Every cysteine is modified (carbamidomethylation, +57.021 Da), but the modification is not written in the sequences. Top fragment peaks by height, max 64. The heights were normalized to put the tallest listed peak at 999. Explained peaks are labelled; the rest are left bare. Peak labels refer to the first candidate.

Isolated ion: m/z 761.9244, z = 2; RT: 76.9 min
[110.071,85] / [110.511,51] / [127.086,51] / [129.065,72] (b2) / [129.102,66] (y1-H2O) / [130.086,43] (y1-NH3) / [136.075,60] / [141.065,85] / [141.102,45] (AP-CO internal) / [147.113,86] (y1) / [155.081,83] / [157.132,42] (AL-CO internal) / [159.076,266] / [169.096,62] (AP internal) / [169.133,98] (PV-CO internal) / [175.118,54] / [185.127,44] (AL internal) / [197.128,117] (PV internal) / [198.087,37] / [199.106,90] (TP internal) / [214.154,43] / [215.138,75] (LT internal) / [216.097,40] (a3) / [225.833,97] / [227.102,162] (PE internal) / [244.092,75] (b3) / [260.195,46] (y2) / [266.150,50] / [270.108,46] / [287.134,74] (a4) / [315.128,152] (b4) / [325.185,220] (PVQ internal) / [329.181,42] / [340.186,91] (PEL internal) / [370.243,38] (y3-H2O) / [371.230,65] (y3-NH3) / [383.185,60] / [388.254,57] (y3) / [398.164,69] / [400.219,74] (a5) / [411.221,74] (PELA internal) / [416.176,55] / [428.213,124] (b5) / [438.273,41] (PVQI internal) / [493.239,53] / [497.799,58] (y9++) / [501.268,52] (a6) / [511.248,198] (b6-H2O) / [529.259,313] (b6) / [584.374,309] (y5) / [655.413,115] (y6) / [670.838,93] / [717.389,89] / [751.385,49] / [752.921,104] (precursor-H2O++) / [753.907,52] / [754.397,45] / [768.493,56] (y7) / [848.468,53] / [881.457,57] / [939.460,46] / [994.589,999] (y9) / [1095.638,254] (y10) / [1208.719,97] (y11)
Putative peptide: AGN[Deamidated]ALTPELAPVQIK, probability 0.98
Modified residues: deamidation on N3 | Molecular formula: C68H115N17O22 | Calculated monoisotopic mass: 1521.8403 Da | Precursor mass error: -3.9 ppm | Backbone bonds with an ion: 11 of 14 | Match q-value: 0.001 | Protein: TCF3 fusion partner (TFPT, P0C1Z6) | Organism: Homo sapiens | Measured neutral mass: 1521.834 Da | Stretches of unproven order: A1-G2, P7-E8, P11-V12

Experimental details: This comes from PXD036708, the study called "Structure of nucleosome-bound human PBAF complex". Taxon: Homo sapiens. Experimental condition: strain: Expi293F; material: purified recombinant PBAF complex bound to acetylated nucleosome; treatment: DSS cross-linking with ADP-BeF3. enzyme=trypsin. The mass spectrometer used was Q Exactive, with HCD as the fragmentation method.